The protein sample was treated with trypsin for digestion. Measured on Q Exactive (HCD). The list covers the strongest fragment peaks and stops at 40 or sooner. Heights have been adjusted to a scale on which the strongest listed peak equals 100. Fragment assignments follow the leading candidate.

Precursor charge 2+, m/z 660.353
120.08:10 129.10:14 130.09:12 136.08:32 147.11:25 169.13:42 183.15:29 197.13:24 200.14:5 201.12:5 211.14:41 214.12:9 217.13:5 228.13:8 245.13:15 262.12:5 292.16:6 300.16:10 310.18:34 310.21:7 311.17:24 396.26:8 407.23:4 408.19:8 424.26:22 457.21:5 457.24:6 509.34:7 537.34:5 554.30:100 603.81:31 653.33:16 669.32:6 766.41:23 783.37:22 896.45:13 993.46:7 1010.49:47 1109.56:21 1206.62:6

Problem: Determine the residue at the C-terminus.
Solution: Residue: lysine (K).

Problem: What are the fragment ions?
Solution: 147.11 y1+ +K | 310.18 y2+ +Y | 457.24 y3+ +F | 554.30 y4+ +P | 669.32 y5+ +D | 783.37 y6+ +N | 896.45 y7+ +I | 1010.49 y8+ +N | 1109.56 y9+ +V | 1206.62 y10+ +P | 603.81 y10++ | 211.14 b2+ +LP | 310.21 b3+ +V | 424.26 b4+ +N | 537.34 b5+ +I | 766.41 b7+ +ND | 129.10 y1-H2O+ | 130.09 y1-NH3+ | 292.16 y2-H2O+ | 993.46 y8-NH3+ | 407.23 b4-NH3+ | 183.15 a2+ | 396.26 a4+ | 509.34 a5+ | 169.13 int(PV-CO) | 197.13 int(PV) | 200.14 int(NI-CO) | 214.12 int(VN) | 217.13 int(PF-CO) | 228.13 int(NI) | 245.13 int(PF) | 311.17 int(PVN) | 408.19 int(PFY) | 457.21 int(NIND) | 653.33 int(PVNIND) | 120.08 imm. F | 136.08 imm. Y

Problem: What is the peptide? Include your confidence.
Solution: LPVNINDPFYK [very strong]